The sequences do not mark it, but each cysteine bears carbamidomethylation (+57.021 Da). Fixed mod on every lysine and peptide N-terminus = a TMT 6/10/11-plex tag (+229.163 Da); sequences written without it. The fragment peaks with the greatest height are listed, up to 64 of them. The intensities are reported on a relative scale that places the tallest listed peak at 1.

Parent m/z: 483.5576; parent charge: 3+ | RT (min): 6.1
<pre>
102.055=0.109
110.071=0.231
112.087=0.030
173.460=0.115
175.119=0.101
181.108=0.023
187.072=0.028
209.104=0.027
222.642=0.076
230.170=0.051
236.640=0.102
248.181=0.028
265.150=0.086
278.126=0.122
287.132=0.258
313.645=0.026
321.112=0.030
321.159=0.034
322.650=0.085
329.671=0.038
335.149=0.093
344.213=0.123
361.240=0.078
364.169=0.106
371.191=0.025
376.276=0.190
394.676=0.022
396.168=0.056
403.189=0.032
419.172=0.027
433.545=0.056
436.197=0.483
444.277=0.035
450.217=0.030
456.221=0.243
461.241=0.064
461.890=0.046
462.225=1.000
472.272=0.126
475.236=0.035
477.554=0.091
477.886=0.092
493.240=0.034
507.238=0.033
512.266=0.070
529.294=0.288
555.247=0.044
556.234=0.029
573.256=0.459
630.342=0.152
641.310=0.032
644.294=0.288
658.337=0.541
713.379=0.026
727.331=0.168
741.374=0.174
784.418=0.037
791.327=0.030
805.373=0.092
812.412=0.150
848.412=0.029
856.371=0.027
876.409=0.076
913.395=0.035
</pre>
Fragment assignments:
102.055 → imm. E
110.071 → imm. H
112.087 → imm. R-NH3
175.119 → y1
181.108 → int AH-CO
187.072 → int GE
209.104 → int AH
230.170 → intact tag
278.126 → y4-H2O^2
287.132 → y4^2
313.645 → y5-H2O^2
322.650 → y5^2
335.149 → y2
344.213 → b1
364.169 → y6-CH4SO^2
396.168 → y6^2
419.172 → y3-NH3
436.197 → y3
444.277 → a2
462.225 → prec-CH4SO^3
472.272 → b2
477.554 → prec-H2O^3
477.886 → prec-NH3^3
507.238 → b7^2
512.266 → b3-NH3
529.294 → b3
555.247 → y4-H2O
556.234 → y4-NH3
573.256 → y4
630.342 → a4
641.310 → b4-NH3
644.294 → y5
658.337 → b4
727.331 → y6-CH4SO
741.374 → b5-CH4SO
791.327 → y6
805.373 → b5
812.412 → b6-CH4SO
848.412 → a6
856.371 → y7-CH4SO
876.409 → b6
913.395 → y8-CH4SO
Proposed sequence: NQGEM(ox)AHTCR [very strong]
Modified residues: oxidation on M5
Molecular formula: C53[13C]4H94N19[15N]O20S2
From protein: Oxysterol-binding protein 2 (OSBP2, Q969R2)
Location: 216-225
Species: Homo sapiens
Stretches of unproven order: none

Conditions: Sample from Homo sapiens. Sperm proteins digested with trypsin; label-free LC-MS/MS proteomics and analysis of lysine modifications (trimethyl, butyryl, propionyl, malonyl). Experimental condition: material: sperm from semen; clinical group: normal. The proteins had been digested by trypsin. Acquired on Orbitrap Fusion with HCD.